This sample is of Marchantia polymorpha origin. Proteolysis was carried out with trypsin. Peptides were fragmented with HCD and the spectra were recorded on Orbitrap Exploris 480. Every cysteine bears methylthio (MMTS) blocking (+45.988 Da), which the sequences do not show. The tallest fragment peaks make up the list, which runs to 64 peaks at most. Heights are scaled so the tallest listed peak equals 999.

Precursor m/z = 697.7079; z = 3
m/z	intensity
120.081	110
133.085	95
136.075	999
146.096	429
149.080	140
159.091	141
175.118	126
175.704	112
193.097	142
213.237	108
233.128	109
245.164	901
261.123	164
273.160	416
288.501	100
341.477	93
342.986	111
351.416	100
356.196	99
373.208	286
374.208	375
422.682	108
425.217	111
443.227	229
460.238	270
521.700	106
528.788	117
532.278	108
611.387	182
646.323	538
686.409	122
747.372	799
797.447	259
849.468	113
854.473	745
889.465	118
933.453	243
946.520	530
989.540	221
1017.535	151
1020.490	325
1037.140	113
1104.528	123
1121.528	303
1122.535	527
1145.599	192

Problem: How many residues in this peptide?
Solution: Residues: 18.

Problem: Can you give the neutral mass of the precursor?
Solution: By the relation M = (m/z − 1.00728) × 3, M is 2090.102 Da.

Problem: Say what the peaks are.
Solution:
136.075,immonium Y
373.208,y_3
374.208,int PYL
460.238,y_4
528.788,y_9-H2O++
611.387,b_5
686.409,y_6
797.447,b_7
849.468,y_7
854.473,b_8
946.520,y_8
989.540,a_9
1017.535,b_9
1145.599,b_10

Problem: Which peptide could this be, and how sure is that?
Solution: RLVLEADGYQPYLLSPEK, 0.99

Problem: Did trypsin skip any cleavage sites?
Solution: Uncut after R1; total 1.